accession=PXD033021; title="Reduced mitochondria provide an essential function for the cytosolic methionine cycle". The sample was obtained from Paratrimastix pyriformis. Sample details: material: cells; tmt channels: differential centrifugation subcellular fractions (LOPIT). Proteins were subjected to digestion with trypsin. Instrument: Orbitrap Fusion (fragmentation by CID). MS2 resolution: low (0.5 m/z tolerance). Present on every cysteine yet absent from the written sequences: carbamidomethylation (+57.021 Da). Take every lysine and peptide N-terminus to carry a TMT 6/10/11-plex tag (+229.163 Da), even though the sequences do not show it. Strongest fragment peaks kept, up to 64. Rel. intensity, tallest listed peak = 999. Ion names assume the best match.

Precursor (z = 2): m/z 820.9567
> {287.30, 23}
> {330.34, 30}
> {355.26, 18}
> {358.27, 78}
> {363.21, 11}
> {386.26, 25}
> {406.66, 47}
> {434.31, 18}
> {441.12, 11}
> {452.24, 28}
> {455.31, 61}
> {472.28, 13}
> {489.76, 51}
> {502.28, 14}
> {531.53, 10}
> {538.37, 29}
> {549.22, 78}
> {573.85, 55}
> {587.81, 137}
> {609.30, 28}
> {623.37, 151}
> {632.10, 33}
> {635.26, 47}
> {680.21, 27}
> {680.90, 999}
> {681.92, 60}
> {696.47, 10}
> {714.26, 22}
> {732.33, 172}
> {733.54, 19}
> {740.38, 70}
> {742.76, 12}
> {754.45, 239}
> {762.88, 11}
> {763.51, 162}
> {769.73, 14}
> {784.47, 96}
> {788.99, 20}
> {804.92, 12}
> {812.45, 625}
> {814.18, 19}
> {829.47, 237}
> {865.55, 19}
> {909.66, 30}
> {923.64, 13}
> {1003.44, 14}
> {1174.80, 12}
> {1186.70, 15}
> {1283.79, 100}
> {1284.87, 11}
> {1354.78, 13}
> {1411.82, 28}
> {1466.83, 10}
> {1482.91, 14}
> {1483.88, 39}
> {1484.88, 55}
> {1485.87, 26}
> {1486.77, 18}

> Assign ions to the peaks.
680.90 is b10^2+; 754.45 is b11^2+; 829.47 is y8; 732.33 is y7; 623.37 is b9^2+; 587.81 is b8^2+; 1283.79 is y10; 784.47 is a4; 358.27 is b2; 455.31 is b3; 635.26 is y6; 909.66 is b5; 330.34 is a2; 538.37 is y5; 287.30 is b1; 714.26 is y7-H2O; 1174.80 is b8; 1284.87 is y10 isotope

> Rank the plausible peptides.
{"GAPKPPPAADFD": "99%"}

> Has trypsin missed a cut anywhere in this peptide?
Zero.